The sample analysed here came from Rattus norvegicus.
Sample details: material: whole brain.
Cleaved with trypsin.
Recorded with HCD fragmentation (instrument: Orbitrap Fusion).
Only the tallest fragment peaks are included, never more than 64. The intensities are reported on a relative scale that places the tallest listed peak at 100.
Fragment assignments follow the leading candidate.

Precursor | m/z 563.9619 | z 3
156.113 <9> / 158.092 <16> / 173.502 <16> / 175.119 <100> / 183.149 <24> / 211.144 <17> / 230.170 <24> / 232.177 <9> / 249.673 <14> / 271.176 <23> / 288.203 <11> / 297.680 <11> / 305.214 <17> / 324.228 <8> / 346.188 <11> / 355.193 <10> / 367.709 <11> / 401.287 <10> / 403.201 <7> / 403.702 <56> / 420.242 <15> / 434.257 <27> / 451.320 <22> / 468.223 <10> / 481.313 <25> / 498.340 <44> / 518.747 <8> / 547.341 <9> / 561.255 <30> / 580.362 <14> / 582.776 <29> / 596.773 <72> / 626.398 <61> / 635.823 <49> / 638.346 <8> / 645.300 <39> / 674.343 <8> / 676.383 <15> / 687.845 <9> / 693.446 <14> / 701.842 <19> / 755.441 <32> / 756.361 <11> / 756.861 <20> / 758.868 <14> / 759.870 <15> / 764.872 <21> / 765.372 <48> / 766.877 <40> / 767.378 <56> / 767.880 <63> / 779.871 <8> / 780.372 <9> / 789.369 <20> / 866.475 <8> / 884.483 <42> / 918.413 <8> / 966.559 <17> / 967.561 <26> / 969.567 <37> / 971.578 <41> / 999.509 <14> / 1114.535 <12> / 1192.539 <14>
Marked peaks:
158.092 → y1-NH3
175.119 → y1
183.149 → internal PL-CO
211.144 → internal PL
249.673 → y4 2+
271.176 → y2-NH3
288.203 → y2
305.214 → cleaved tag
324.228 → internal PLL
346.188 → b3 2+
401.287 → y3
403.702 → b4 2+
420.242 → b1
468.223 → b5 2+
481.313 → y4-NH3
498.340 → y4
561.255 → b7 2+
596.773 → b8 2+
626.398 → y6
635.823 → y11 2+
645.300 → b9 2+
674.343 → b3-NH3
701.842 → b10 2+
755.441 → y7
789.369 → b4-NH3
866.475 → y8-H2O
884.483 → y8
918.413 → b5-NH3
999.509 → y9
1114.535 → y10
1192.539 → b8
Best hit: [+304.2071]-DRDDEEGAPLLR [0.99]
Calculated mass: 1688.8654 Da
Precursor error: -0.9 ppm
Matched intensity: 55%
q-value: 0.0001